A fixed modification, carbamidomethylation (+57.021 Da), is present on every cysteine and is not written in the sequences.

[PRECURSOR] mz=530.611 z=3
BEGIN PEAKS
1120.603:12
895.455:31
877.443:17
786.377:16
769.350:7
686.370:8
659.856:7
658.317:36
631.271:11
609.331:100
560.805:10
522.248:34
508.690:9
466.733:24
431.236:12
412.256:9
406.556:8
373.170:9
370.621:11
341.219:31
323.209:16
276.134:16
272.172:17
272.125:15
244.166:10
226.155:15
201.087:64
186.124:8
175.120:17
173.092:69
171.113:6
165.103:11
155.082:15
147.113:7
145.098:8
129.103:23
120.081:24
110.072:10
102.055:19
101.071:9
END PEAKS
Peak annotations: 147.113 (y1); 244.166 (y2); 341.219 (y3); 171.113 (y3 2+); 412.256 (y4); 895.455 (y9); 1120.603 (y11); 560.805 (y11 2+); 609.331 (y12 2+); 659.856 (y13 2+); 201.087 (b2); 272.125 (b3); 373.170 (b4); 129.103 (y1-H2O); 226.155 (y2-H2O); 323.209 (y3-H2O); 877.443 (y9-H2O); 686.370 (y14-H2O 2+); 173.092 (a2); 155.082 (PG internal); 102.055 (immonium E)
Peptide: AEATPPKPGEAEAPPK
Reliability: 99%
Theoretical neutral mass: 1588.8097 Da
Intensity explained: 63%
Cleavages seen: 9 of 15
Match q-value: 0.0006
Protein: BAG family molecular chaperone regulator 3 (BAG3, O95817)
Species: Homo sapiens
Precursor neutral mass: 1588.811 Da

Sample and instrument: Organism of origin: Homo sapiens. Recorded for this sample: strain: HEK293; material: cells; genotype: BAG3-FLAG + empty Myc vector; extract: anti-FLAG immunoprecipitate, BAG3 gel band, trypsin digest. Proteins were proteolysed with trypsin. Measured on Q Exactive (HCD).